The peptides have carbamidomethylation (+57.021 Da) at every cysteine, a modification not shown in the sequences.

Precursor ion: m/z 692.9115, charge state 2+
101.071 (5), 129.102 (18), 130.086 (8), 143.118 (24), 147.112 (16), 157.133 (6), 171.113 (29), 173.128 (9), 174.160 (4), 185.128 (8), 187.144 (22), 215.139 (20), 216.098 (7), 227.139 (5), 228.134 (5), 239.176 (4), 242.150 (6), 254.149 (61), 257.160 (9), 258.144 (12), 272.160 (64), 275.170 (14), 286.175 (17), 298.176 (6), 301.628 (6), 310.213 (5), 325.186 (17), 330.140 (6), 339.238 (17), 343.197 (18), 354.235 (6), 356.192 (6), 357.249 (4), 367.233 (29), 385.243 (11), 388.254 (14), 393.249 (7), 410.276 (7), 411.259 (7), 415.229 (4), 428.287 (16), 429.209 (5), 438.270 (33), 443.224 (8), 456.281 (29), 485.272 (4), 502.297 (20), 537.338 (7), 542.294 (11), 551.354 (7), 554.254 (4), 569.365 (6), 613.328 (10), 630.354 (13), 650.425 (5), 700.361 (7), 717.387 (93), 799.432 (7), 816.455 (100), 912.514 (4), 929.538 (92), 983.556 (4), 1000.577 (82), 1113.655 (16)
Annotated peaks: y1 +K at 147.112; y2 +Q at 275.170; y3 +L at 388.254; y4 +N at 502.297; y5 +Q at 630.354; y6 +S at 717.387; y7 +V at 816.455; y8 +I at 929.538; y9 +A at 1000.577; y10 +L at 1113.655; b2 +GL at 171.113; b3 +T at 272.160; b4 +L at 385.243; b5 +A at 456.281; b6 +I at 569.365; y1-H2O at 129.102; y1-NH3 at 130.086; y2-H2O at 257.160; y2-NH3 at 258.144; y4-NH3 at 485.272; y5-NH3 at 613.328; y6-NH3 at 700.361; y7-NH3 at 799.432; y8-NH3 at 912.514; y9-NH3 at 983.556; b3-H2O at 254.149; b4-H2O at 367.233; b5-H2O at 438.270; b6-H2O at 551.354; b7-H2O at 650.425; a2 at 143.118; a4 at 357.249; a5 at 428.287; internal LA-CO at 157.133; internal LA at 185.128; internal LT-CO at 187.144; internal LT at 215.139; internal SQ at 216.098; internal NL at 228.134; internal LQ at 242.150; internal TLA at 286.175; internal SQN at 330.140; internal QNL at 356.192; internal VSQN at 429.209; internal SQNL at 443.224; imm. Q at 101.071
Top candidate: GLTLAIVSQNLQK
Chance of being right: 99%
Formula: C61H109N17O19
Share of listed intensity explained: 87%
Bond coverage: 11 of 12
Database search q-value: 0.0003
Precursor neutral mass: 1383.808 Da

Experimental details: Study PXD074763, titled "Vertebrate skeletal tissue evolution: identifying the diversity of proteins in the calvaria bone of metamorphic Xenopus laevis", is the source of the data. Sample source (organism): Xenopus laevis. Sample details: material: calvaria bone (frontoparietal); time: stage NF60 (metamorphic tadpole). The digesting enzyme was trypsin. Spectra were acquired on Q Exactive HF-X. Multiply charged fragments may be listed at their singly charged m/z, since the data were charge-deconvoluted.